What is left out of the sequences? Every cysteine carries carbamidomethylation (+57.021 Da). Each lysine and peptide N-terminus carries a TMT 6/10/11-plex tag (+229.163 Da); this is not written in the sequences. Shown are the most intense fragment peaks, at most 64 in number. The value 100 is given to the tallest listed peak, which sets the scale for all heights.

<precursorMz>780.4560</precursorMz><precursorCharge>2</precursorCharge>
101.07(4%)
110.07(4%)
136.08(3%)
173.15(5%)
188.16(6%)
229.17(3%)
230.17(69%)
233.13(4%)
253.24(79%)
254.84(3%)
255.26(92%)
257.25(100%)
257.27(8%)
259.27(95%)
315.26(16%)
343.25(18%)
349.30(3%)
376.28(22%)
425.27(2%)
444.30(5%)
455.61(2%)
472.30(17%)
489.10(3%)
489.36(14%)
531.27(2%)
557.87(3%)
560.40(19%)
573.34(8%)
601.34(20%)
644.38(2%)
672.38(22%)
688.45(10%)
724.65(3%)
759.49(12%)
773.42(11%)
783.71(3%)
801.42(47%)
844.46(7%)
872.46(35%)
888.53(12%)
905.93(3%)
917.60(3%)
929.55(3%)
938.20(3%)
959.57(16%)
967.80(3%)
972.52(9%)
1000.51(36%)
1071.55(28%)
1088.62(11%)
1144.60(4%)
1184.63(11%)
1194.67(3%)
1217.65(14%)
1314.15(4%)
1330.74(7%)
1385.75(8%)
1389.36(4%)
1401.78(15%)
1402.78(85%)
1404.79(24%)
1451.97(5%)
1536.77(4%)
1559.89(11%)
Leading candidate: LEEAEAQALK, near certain
Chemical formula: C63[13C]8H120N14[15N]2O22
Precursor mass error: +0.1 ppm
Explained intensity: 45%
Bond coverage: 9 of 9
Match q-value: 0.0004
Order taken from the database: none
What each peak is: whole tag 230.17; b5 801.42; b7 1000.51; b6 872.46; b8 1071.55; b4 672.38; y1 376.28; b3 601.34; y3 560.40; b1 343.25; b2 472.30; a1 315.26; y7 959.57; y9 1217.65; y2 489.36; y5 759.49; y6 888.53; a5 773.42; b9 1184.63; y8 1088.62; y4 688.45; a7 972.52; a3 573.34; a6 844.46; a2 444.30; imm. Q 101.07; a4 644.38

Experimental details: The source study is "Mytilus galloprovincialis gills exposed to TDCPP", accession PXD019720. The sample was sourced from Mytilus galloprovincialis. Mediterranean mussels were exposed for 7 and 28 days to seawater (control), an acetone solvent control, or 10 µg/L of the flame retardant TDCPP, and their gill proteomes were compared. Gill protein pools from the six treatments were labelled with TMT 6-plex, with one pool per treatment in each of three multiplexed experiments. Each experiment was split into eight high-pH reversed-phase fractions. Experimental condition: run type: fraction series; material: gills; mixed conditions: control, solvent control (acetone) and TDCPP 10 µg/L at 7 and 28 days; extract: high pH reversed-phase peptide fraction; fraction: fraction 3. The protein sample was treated with trypsin for digestion. MS instrument: LTQ Orbitrap Elite.